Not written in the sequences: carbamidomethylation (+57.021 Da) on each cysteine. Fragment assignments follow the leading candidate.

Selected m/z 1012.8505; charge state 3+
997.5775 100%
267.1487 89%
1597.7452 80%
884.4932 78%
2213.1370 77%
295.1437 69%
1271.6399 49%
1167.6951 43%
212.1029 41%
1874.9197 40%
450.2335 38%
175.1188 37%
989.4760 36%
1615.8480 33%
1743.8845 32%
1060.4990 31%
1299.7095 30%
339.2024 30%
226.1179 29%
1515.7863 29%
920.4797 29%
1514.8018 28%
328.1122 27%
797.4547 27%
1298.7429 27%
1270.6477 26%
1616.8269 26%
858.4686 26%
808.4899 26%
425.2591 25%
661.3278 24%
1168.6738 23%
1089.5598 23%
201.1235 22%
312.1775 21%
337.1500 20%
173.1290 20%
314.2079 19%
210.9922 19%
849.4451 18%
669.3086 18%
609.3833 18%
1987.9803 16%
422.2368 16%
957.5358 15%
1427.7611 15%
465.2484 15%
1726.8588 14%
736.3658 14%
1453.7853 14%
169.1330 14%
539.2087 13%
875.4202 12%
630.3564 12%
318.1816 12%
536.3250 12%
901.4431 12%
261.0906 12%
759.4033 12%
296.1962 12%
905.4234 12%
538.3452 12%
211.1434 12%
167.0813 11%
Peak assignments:
175.1188	y1 +R
312.1775	y2 +H
425.2591	y3 +L
538.3452	y4 +L
609.3833	y5 +A
797.4547	y7 +ST
884.4932	y8 +S
997.5775	y9 +L
1167.6951	y11 +GI
1427.7611	y13 +EM
1514.8018	y14 +S
1615.8480	y15 +T
1743.8845	y16 +Q
2213.1370	y20
295.1437	b2 +FF
465.2484	b4 +IG
1726.8588	y16-NH3
267.1487	a2
173.1290	LS-CO internal
201.1235	LS internal
226.1179	PQ internal
261.0906	ME internal
296.1962	ILS-H2O internal
314.2079	ILS internal
318.1816	FIG internal
339.2024	PQL internal
Proposed peptides:
- FFIGVMEPQLMQTSEMGILSSTALLHR 0.99
Calculated monoisotopic mass: 3035.5283 Da
Precursor mass error: +0.5 ppm
Backbone bonds with an ion: 16 of 26
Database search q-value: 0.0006
Precursor neutral mass: 3035.530 Da
Order not shown by the fragments: I3-G4, V5-E7, P8-M11, E15-M16, G17-I18, S21-T22

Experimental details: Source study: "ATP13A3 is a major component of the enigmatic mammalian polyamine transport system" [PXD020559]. The sample was sourced from Cricetulus griseus. Recorded for this sample: strain: CHO cells; material: cells; extract: membrane fraction. The digest was prepared with trypsin. Data acquired on Q Exactive HF. Processing: isotope clusters collapsed and converted to charge 1; other peaks left as measured.